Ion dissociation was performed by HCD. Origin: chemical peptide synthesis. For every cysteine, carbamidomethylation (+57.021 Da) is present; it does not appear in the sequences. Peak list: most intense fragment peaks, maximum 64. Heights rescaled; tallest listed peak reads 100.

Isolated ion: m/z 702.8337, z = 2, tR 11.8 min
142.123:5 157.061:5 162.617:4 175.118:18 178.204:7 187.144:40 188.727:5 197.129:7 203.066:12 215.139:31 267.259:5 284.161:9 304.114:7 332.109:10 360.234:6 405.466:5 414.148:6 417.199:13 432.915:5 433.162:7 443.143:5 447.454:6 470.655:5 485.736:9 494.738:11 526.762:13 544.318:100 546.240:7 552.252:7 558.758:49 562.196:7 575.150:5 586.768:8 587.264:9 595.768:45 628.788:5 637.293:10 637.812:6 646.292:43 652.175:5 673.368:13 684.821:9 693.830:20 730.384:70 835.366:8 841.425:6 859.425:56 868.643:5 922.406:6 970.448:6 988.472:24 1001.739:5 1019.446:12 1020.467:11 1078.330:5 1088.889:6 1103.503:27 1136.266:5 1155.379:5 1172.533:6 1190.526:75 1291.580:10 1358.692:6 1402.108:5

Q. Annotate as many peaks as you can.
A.
y(1) 175.12
a(2) 187.14
b(2)-H2O 197.13
int(SD) 203.07
b(2) 215.14
b(3)-H2O 284.16
int(TSD) 304.11
int(SDE) 332.11
y(3) 360.23
b(4) 417.20
y(9)-H2O++ 485.74
y(9)++ 494.74
y(5) 544.32
b(5) 546.24
y(10)++ 552.25
y(11)-H2O++ 586.77
y(11)++ 595.77
y(12)-H2O++ 637.29
y(12)++ 646.29
y(6) 673.37
precursor-H2O++ 693.83
y(7) 730.38
y(8)-H2O 841.43
y(8) 859.43
y(9)-H2O 970.45
y(9) 988.47
y(10) 1103.50
y(11)-H2O 1172.53
y(11) 1190.53
y(12) 1291.58

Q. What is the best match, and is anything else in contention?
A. LTSDEEGEPSGKR
ID confidence: 99%